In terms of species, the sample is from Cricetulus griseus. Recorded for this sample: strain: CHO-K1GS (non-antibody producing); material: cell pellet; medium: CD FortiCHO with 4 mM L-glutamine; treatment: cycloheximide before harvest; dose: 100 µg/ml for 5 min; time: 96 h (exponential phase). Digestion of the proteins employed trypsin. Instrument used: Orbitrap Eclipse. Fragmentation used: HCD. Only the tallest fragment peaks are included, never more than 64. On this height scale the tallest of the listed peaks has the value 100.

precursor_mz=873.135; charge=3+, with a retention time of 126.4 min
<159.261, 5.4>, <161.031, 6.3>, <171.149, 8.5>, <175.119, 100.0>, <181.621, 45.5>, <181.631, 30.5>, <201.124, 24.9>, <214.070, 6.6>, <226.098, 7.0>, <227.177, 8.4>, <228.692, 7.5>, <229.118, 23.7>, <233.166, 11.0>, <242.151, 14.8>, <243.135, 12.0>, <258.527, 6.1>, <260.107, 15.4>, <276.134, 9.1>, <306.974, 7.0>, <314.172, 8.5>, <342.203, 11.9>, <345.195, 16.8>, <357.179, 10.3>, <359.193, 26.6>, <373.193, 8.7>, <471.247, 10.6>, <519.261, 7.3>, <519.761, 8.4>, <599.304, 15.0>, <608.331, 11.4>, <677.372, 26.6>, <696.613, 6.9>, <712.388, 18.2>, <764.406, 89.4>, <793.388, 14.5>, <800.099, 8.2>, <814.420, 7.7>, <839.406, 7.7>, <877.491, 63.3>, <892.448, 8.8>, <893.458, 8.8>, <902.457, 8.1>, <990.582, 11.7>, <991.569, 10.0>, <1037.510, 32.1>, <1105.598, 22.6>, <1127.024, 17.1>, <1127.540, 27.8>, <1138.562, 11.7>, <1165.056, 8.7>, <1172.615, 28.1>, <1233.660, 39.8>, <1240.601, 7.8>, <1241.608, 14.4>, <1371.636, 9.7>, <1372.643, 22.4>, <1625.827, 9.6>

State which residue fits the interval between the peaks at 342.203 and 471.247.
They sit 129.044 apart, and that matches glutamate (E) (residue mass 129.043).

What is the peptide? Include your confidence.
- DIIEQLQTTQTIQDILSNFQLR 99%

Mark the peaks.
175.12: y1, 764.41: y6, 877.49: y7, 1233.66: y10, 677.37: y5, 201.12: a2, 229.12: b2, 1105.60: y9, 712.39: b6, 599.30: b5, 242.15: QL internal, 243.14: IE internal, 342.20: b3, 990.58: y8, 608.33: y10-H2O++, 471.25: b4, 357.18: IQD internal, 276.13: FQ internal, 227.18: II internal

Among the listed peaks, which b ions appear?
b2, b3, b4, b5 and b6.